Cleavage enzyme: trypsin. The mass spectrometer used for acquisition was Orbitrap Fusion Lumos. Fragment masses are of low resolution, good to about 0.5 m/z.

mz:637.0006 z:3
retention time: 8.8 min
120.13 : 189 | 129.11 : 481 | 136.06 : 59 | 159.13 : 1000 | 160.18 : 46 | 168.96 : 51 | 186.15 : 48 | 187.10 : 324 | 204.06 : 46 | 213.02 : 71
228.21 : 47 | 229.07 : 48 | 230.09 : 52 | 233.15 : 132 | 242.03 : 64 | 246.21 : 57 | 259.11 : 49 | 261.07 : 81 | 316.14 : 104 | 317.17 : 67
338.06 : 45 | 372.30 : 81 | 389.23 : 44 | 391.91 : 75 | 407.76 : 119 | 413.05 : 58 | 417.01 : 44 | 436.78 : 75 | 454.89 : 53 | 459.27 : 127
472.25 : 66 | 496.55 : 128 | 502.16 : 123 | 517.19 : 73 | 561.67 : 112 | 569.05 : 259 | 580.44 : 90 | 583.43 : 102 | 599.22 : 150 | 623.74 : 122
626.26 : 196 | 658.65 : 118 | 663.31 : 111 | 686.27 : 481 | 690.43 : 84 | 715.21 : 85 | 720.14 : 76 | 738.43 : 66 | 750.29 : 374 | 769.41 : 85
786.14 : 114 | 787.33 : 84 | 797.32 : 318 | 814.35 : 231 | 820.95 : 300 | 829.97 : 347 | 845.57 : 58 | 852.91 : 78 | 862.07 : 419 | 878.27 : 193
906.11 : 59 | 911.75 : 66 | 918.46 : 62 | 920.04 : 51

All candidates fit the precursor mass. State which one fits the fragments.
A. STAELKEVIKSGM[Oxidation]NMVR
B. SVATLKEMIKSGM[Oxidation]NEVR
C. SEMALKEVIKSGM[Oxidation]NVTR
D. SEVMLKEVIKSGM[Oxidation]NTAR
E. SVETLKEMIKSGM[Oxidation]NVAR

SVETLKEMIKSGM[Oxidation]NVAR, labeled E.

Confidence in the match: 0.99
What each peak is: 246.21 is y(2), 459.27 is y(4), 230.09 is y(4)²⁺, 663.31 is y(6), 750.29 is y(7), 496.55 is y(9)²⁺, 561.67 is y(10)²⁺, 626.26 is y(11)²⁺, 690.43 is y(12)²⁺, 797.32 is y(14)²⁺, 862.07 is y(15)²⁺, 187.10 is b(2), 316.14 is b(3), 918.46 is b(8), 580.44 is b(10)²⁺, 623.74 is b(11)²⁺, 228.21 is y(2)-H2O, 769.41 is b(7)-H2O, 159.13 is a(2), 389.23 is a(4)